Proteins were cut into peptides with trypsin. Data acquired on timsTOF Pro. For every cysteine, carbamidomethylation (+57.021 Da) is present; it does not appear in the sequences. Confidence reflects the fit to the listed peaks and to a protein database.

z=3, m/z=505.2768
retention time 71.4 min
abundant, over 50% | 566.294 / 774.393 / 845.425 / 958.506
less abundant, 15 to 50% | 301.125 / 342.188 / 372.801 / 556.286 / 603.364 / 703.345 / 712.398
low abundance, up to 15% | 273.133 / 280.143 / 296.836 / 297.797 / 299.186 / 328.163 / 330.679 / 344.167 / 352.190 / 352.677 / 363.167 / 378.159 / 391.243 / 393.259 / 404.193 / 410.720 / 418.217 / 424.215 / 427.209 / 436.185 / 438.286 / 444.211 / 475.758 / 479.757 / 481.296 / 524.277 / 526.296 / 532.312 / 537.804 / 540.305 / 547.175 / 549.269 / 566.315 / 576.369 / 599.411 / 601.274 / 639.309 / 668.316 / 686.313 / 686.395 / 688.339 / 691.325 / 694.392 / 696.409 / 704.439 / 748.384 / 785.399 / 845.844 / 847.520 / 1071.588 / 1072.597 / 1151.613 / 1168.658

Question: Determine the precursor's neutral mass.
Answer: M = (m/z − 1.00728) × 3 = 1512.809 Da.

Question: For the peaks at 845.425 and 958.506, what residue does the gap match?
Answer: Measured gap 113.081 versus residue mass 113.084: a match to leucine or isoleucine (L/I).

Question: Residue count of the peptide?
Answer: Residue count: 13.

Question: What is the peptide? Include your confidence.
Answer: ITMPLIAAHYLDR
Estimated probability: 99%
Other candidates: nothing close

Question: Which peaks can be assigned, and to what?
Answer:
328.16,b3-H2O
479.76,y8^2+
549.27,y4-NH3
566.29,y4
603.36,int PLIAAH
686.31,y5-NH3
703.35,y5
774.39,y6
845.43,y7
958.51,y8
1071.59,y9
1072.60,y9 iso1
1151.61,y10-NH3
1168.66,y10

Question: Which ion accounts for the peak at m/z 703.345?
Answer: You are looking at y5 at m/z 703.345, which corresponds to the last 5 residues (HYLDR), charge 1+.

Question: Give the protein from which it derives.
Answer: Complement component c3b, tandem duplicate 2 (LOC109047018, A0A8C2FSH7, Cyprinus carpio), residues 1081 to 1093.

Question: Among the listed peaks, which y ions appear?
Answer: y4, y5, y6, y7, y8, y9 and y10.

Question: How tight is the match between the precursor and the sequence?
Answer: The calculated m/z comes out at 505.2780, for an error of -2.4 ppm.